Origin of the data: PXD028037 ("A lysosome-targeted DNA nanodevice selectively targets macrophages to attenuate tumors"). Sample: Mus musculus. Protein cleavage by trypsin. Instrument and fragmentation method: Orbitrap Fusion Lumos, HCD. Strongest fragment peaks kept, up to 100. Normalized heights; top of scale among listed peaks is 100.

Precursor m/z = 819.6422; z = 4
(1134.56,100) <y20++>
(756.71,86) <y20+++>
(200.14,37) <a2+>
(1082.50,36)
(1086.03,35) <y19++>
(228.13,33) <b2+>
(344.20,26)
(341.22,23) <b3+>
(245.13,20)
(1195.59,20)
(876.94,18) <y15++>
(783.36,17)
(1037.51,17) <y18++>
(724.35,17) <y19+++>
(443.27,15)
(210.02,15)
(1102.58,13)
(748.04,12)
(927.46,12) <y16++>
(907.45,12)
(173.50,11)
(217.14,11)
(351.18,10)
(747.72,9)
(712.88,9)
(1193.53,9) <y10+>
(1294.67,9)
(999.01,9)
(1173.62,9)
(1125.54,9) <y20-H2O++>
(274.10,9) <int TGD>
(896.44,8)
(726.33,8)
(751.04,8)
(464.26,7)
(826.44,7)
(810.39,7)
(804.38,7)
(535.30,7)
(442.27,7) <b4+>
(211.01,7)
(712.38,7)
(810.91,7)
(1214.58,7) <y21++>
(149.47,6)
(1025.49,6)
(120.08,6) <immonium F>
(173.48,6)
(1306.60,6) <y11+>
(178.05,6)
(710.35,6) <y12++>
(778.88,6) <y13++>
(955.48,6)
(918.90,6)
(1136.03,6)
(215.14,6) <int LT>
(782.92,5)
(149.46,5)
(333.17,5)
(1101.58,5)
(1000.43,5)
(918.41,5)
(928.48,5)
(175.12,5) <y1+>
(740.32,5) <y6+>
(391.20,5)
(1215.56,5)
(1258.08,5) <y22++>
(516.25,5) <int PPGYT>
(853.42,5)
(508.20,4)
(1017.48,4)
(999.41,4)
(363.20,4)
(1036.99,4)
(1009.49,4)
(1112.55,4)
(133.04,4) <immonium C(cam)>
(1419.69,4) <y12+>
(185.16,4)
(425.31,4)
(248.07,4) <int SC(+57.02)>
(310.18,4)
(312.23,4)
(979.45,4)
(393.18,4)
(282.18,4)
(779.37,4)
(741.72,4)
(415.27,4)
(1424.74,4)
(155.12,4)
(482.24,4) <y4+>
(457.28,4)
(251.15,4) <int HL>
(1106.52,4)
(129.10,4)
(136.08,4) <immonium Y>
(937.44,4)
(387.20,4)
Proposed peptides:
#1 NLLTGDFSC(+57.02)PPGYTPVHLLSQTHEEGYSR	very strong
Modifications: carbamidomethylation on C9; Chemical formula: C144H215N39O47S; Precursor mass error: +1.3 ppm; Intensity explained: 48%; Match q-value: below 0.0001; Taxon: Mus musculus; Stretches of unproven order: N1-L2, G5-F7, G12-Y13, P15-V16, S20-H23, G26-S28
Looks chimeric with: NVHLAPGWLMQLEK/2 at m/z 818.44, with b3+ 351.18, b4+ 464.26, b5+ 535.30, y9+ 1101.58